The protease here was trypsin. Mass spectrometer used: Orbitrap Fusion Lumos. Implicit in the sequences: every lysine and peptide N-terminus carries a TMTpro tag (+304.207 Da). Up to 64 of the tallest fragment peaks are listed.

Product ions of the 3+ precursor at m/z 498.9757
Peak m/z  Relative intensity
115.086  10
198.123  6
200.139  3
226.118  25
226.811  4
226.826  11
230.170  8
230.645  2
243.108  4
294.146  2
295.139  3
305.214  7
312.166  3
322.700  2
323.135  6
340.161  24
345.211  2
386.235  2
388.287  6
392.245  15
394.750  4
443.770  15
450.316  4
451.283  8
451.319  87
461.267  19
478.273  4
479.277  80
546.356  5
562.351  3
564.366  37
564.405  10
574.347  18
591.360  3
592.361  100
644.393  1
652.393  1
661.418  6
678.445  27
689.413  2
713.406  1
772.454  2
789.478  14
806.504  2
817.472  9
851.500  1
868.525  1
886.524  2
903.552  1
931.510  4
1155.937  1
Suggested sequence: SSIPQNIK
Confidence: 0.99
Elemental formula: C54[13C]14H117N13[15N]4O19
Calculated monoisotopic mass: 1493.9063 Da
Error: -0.7 ppm
Matched intensity: 85%
Cleavages seen: 7 of 7
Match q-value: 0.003
Neutral mass: 1493.905 Da
Termini: one end was not made by the enzyme
Residues whose order the peaks leave open: none
Peak annotations:
451.319 → y1
564.405 → y2
678.445 → y3
806.504 → y4
903.552 → y5
392.245 → b1
479.277 → b2
592.361 → b3
689.413 → b4
817.472 → b5
931.510 → b6
661.418 → y3-NH3
789.478 → y4-NH3
886.524 → y5-NH3
443.770 → y5-NH3²⁺
461.267 → b2-H2O
574.347 → b3-H2O
451.283 → a2
564.366 → a3
198.123 → int(PQ-CO)
226.118 → int(PQ)
243.108 → int(QN)
340.161 → int(PQN)
305.214 → intact tag